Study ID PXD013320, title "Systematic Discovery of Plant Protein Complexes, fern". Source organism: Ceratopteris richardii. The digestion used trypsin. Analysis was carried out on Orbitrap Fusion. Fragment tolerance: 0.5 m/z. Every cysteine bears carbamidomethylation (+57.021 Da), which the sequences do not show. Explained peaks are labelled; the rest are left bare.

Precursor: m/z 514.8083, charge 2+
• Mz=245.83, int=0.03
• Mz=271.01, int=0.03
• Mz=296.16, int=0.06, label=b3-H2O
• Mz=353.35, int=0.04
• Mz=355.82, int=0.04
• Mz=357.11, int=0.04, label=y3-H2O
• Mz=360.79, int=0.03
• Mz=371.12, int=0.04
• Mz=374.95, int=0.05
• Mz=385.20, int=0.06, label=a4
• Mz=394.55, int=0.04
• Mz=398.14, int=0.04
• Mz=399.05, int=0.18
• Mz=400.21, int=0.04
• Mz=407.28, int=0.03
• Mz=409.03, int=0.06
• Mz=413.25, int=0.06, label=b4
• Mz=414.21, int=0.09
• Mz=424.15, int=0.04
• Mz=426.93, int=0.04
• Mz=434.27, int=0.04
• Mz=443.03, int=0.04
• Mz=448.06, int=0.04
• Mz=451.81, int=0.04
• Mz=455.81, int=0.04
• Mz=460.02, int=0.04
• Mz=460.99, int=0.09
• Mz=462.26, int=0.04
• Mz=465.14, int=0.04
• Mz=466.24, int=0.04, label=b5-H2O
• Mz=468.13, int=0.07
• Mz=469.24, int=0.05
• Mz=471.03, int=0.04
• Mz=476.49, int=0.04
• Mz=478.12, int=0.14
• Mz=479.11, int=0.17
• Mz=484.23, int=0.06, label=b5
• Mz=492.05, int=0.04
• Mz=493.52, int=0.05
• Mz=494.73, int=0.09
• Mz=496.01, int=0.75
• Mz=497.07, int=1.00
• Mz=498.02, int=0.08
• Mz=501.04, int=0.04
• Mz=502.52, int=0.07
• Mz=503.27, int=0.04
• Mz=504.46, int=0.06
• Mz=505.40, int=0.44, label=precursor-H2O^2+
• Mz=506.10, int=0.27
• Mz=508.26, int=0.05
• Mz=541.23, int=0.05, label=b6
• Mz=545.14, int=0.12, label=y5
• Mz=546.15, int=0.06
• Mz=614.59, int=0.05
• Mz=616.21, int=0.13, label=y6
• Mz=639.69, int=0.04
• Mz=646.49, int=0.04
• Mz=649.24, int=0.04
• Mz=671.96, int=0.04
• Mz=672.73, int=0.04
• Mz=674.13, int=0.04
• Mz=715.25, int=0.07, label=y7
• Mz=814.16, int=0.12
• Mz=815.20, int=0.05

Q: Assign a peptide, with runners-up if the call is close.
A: ITVVAGIEAR (prob. 0.99)

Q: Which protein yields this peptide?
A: adenine phosphoribosyltransferase (KP509_06G020500, A0A8T2ULW9), residues 103 to 112; the same sequence is also encoded elsewhere (other genes: 4).

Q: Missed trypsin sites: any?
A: No missed sites.

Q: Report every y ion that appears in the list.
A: y5, y6 and y7.

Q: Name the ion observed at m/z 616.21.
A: The signal at m/z 616.21 corresponds to y6, namely the last 6 residues (AGIEAR), charge 1+.